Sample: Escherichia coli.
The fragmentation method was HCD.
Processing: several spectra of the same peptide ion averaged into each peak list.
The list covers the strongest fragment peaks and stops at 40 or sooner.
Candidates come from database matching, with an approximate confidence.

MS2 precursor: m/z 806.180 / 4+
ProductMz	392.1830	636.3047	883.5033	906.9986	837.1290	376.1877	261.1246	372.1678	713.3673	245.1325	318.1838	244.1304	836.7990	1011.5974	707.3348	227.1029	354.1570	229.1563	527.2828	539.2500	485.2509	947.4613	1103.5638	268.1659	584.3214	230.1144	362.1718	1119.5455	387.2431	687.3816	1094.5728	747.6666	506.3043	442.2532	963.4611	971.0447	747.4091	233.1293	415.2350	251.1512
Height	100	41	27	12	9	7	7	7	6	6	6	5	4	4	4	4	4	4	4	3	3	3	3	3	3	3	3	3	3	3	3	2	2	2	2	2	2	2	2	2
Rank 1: FSHLVEPGLNWKPTF[Deamidated]IDEVKPVNVEAVR
P(correct): 90%
Chemical formula: C150H229N37O42
Share of listed intensity explained: 25%
Protein match: Modulator of FtsH protease HflK (hflK, P0ABC7)
Position in protein: 114-141
Taxon: Escherichia coli
Order not fixed by the main ion series: F1-S2, P7-N10, W11-V19, P21-V22, N23-R28
What each peak is: 268.1659: int PGL; 354.1570: b3-18; 372.1678: b3; 442.2532: y8^2+; 485.2509: b4; 506.3043: y9^2+; 584.3214: b5; 687.3816: y6; 713.3673: b6; 747.6666: y26^4+; 837.1290: y22^3+; 883.5033: y8; 1011.5974: y9; 1094.5728: b10